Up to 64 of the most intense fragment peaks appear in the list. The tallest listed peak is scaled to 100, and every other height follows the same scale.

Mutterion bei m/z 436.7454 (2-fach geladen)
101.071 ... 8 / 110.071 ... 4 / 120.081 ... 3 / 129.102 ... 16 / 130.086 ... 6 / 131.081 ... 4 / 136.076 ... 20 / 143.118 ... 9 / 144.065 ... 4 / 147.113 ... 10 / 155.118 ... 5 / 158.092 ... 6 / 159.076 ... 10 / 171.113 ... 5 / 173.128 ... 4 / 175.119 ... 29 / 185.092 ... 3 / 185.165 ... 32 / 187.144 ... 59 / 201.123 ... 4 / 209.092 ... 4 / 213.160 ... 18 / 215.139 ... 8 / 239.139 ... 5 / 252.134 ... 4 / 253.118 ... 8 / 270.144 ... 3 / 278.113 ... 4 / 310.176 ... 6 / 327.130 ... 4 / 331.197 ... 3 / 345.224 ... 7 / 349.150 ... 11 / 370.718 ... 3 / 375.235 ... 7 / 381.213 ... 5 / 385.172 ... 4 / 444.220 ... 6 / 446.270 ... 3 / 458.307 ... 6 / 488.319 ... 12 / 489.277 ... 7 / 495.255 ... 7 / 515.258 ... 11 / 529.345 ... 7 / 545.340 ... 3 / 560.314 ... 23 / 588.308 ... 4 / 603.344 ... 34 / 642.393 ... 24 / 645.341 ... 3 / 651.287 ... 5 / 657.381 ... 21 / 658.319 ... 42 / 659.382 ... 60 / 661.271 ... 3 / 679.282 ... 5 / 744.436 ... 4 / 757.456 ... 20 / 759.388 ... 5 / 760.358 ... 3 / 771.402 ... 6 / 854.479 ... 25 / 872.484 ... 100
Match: [+26.0157]-DKDLSLR [25%]
Precursor neutral mass: 871.476 Da
Assigned peaks:
- 158.092: y1-NH3
- 175.119: y1
- 252.134: b2-H2O
- 253.118: b2-NH3
- 270.144: b2
- 375.235: y3
- 385.172: b3
- 488.319: y4
- 603.344: y5
- 872.484: precursor

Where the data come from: The sample was taken from Nicotiana benthamiana. Sample conditions: material: leaf nuclear fractions and isolated Cajal bodies; extract: fluorescence-activated sorted nuclei and particles, crosslink reversed; method: label-free, Orbitrap Exploris 480, top20 HCD; pooled peak list. Proteolysis was carried out with trypsin. Fragment peaks have been charge-reduced to 1+ wherever their charge could be determined.